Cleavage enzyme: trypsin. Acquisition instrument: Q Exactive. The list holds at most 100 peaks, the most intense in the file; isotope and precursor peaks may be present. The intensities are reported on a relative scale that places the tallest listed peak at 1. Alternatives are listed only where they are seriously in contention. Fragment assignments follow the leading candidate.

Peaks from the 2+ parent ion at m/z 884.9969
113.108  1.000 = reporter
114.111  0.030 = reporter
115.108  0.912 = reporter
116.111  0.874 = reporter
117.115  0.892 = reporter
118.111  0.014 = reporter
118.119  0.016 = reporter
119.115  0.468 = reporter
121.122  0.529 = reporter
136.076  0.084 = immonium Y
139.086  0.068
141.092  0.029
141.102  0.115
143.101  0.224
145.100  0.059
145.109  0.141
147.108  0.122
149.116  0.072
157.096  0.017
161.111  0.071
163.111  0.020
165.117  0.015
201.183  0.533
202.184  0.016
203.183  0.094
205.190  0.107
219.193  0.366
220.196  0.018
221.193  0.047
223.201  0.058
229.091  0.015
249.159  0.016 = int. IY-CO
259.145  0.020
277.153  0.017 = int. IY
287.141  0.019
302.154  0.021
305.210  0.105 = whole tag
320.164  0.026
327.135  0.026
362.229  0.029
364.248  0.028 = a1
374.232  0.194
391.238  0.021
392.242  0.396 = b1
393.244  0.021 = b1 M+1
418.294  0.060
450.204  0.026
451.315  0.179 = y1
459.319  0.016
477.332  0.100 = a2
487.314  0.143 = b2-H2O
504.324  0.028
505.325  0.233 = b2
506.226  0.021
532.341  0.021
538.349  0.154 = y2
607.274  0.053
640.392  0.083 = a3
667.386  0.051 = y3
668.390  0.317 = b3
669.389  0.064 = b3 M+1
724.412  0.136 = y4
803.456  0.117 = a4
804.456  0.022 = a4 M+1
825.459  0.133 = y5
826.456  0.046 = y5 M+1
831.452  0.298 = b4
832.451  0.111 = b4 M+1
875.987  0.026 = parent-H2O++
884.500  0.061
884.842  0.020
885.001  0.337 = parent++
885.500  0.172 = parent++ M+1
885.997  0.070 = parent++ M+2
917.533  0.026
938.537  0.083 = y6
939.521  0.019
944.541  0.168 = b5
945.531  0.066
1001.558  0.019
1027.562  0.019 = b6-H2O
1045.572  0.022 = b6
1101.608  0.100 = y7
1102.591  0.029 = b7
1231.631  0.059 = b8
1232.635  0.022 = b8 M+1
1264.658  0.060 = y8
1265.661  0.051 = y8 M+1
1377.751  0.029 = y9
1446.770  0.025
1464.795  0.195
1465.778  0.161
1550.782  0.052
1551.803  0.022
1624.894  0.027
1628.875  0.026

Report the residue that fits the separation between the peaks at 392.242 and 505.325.
The difference is 113.083, which corresponds to leucine or isoleucine (L/I), residue mass 113.084.

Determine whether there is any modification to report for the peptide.
Yes, an iTRAQ 8-plex tag on the N-terminus and an iTRAQ 8-plex tag on K10.

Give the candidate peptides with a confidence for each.
(+304.21)-SIYYITGESK(+304.21)
Reliability: 0.99

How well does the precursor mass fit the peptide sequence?
We calculate m/z 885.0007, so the error is -4.3 ppm.

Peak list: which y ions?
y1, y2, y3, y4, y5, y6, y7, y8 and y9.